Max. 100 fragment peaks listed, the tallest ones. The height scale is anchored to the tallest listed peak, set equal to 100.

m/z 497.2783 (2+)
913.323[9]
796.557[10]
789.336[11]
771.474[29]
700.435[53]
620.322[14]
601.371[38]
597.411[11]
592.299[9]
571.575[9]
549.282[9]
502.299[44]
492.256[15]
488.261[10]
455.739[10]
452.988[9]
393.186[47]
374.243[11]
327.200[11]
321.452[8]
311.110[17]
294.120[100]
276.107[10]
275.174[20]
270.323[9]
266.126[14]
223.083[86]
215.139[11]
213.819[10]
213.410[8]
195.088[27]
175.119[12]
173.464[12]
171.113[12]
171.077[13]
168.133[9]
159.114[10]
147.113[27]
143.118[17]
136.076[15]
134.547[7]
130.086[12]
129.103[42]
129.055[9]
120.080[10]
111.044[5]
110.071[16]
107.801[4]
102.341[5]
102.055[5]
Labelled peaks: 147.113 (y1 +K); 275.174 (y3 +GA); 374.243 (y4 +V); 502.299 (y6 +GA); 601.371 (y7 +V); 700.435 (y8 +V); 771.474 (y9 +A); 223.083 (b2 +(+27.99)-GH); 294.120 (b3 +A); 393.186 (b4 +V); 492.256 (b5 +V); 549.282 (b6 +G); 620.322 (b7 +A); 129.103 (y1-H2O); 130.086 (y1-NH3); 276.107 (b3-H2O); 195.088 (a2); 266.126 (a3); 143.118 (AV-CO internal); 171.113 (AV internal); 110.071 (Imm-H)
Putative peptide: (+27.99)-GHAVVGAVGAK (prob. 90%)
Modifications: formylation on the N-terminus | Formula: C43H72N14O13 | Theoretical neutral mass: 992.5403 Da | Mass error: +1.7 ppm | Bonds covered: 8 of 10 | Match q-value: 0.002 | Observed mass: 992.542 Da

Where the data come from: Biological source: Mus musculus. Sample details: strain: BCL-1; material: B cell line cells; treatment: Siglec-E-Fc bait; extract: streptavidin-enriched biotinylated proteins; fraction: gel area 1. Peptides were produced with trypsin as the protease. Acquisition details: instrument Orbitrap Fusion, fragmentation HCD.